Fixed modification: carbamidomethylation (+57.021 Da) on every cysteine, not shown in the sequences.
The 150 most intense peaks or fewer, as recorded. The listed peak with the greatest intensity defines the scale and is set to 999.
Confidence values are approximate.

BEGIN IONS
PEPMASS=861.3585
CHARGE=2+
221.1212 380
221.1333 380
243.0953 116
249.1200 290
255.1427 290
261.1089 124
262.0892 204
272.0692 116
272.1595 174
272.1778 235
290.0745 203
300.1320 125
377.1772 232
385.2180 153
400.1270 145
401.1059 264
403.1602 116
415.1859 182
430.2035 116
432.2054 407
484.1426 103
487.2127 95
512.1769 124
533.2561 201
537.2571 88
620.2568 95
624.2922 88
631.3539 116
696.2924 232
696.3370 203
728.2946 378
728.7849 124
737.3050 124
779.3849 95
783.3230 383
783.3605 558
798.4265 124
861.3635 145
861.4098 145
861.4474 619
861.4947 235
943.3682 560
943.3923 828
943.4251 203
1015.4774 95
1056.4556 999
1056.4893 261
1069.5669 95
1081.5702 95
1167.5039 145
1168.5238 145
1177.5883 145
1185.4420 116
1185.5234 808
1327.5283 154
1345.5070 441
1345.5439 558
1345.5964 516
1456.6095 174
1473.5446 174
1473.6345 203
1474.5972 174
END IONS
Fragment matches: y(2) +PR 272.1778 | y(3) +C 432.2054 | y(4) +T 533.2561 | y(6) +SY 783.3605 | y(7) +C 943.3682 | y(8) +L 1056.4556 | y(9) +E 1185.5234 | y(10) +C 1345.5439 | y(11)(2+) +Q 737.3050 | b(2) +TF 249.1200 | b(3) +Q 377.1772 | y(2)-17 255.1427 | y(3)-17 415.1859 | y(9)-18 1167.5039 | y(10)-18 1327.5283 | y(11)-18(2+) 728.2946 | y(11)-17(2+) 728.7849 | a(2) 221.1333 | precursor(2+) 861.3635 | TC internal 262.0892
Top candidate: TFQCELCSYTCPR
Chance of being right: 99%
Chemical formula: C71H108N20O24S3
Calculated monoisotopic mass: 1720.7007 Da
Bonds covered: 9 of 12
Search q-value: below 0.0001
Protein: Transcriptional repressor CTCF (CTCF, P49711)
Taxon: Homo sapiens

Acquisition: Material from Homo sapiens was analysed. Sample conditions: material: induced pluripotent stem cells; strain: 32R1-P32. The peptides result from digestion with trypsin. Spectra from TripleTOF 5600.